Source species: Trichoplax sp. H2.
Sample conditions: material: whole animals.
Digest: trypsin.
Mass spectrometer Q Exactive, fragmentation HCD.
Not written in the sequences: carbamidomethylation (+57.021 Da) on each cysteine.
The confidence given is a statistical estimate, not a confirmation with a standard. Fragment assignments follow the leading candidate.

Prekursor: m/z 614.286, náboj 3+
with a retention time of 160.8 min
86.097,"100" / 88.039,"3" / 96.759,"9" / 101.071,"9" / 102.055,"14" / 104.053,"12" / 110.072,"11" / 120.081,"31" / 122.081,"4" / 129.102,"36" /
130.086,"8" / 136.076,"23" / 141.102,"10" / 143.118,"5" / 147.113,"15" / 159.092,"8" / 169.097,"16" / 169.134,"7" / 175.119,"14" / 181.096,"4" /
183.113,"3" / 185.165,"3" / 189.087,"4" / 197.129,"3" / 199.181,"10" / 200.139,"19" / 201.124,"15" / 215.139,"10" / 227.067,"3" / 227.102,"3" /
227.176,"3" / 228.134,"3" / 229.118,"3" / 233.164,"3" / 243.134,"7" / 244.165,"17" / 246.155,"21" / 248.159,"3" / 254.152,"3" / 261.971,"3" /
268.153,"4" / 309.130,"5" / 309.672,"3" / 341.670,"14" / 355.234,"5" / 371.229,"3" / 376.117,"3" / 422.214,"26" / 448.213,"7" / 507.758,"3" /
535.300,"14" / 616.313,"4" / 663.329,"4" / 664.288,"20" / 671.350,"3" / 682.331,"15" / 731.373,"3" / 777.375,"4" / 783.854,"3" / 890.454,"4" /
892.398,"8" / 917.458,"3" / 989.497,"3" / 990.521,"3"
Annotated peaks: 175.119 = y1+ +R, 246.155 = y2+ +A, 181.096 = y3++ +D, 448.213 = y4+ +S, 664.288 = y6+ +SE, 777.375 = y7+ +L, 892.398 = y8+ +D, 309.672 = b5++, 783.854 = y14-H2O++, 120.081 = b2-H2O++, 671.350 = b6-H2O+, 101.071 = a1+, 376.117 = internal MED, 86.097 = immonium L/I, 88.039 = immonium D, 102.055 = immonium E, 104.053 = immonium M
Proposed peptide: QKDVFAMEDLSESDAR (0.99)
Molecular formula: C76H121N21O30S
Backbone bonds with an ion: 8 of 15
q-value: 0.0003
Neutral mass: 1839.836 Da
Order not shown by the fragments: Q1-F5, A6-E8, S11-E12
Probably co-isolated: HGNLLM[+15.9949]PAVNINDSVTK, 3+, precursor 613.65. Ions: 147.113 = y1+, 248.159 = y2+, 309.130 = b3+, 422.214 = b4+, 535.300 = b5+, 663.329 = y6+, 682.331 = b6+, 890.454 = y8+